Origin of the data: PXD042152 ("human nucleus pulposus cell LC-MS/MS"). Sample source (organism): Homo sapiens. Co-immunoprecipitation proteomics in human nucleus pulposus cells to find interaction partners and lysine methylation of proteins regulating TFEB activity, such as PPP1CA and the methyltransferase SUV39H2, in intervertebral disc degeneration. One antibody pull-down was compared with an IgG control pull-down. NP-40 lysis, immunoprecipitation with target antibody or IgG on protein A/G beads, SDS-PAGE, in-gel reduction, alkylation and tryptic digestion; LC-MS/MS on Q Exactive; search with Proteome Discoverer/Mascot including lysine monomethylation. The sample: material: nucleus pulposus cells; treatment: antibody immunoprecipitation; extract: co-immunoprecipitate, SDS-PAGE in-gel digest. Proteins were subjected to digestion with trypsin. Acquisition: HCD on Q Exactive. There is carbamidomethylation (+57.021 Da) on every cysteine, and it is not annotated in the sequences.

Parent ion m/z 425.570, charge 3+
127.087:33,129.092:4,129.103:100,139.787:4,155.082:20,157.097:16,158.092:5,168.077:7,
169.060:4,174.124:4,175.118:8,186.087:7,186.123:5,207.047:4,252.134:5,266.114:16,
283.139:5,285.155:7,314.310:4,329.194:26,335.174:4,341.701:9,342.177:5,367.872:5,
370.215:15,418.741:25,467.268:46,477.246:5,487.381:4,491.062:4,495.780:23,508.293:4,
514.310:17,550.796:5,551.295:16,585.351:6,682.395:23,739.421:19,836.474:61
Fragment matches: 175.12 -> y1, 329.19 -> y3, 514.31 -> y5, 585.35 -> y6, 682.40 -> y7, 341.70 -> y7(2+), 739.42 -> y8, 370.22 -> y8(2+), 836.47 -> y9, 418.74 -> y9(2+), 467.27 -> y10(2+), 495.78 -> y11(2+), 157.10 -> b2, 285.16 -> b3, 342.18 -> b4, 550.80 -> b13(2+), 158.09 -> y1-NH3, 551.30 -> y12-NH3(2+), 129.10 -> a2, 127.09 -> int GP-CO, 155.08 -> int GP, 186.09 -> int QG, 186.12 -> int GK, 252.13 -> int GPP, 283.14 -> int QGP, 477.25 -> int PPGPAG
Rank 1: GVQGPPGPAGKPGR
Estimated probability: 99%
Formula: C55H91N19O16
Calculated monoisotopic mass: 1273.6891 Da
Explained intensity: 88%
Bond coverage: 10 of 13
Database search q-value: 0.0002
Source protein: Collagen alpha-1(V) chain (COL5A1, P20908)
Residues whose order the peaks leave open: G1-V2, G10-K11, P12-G13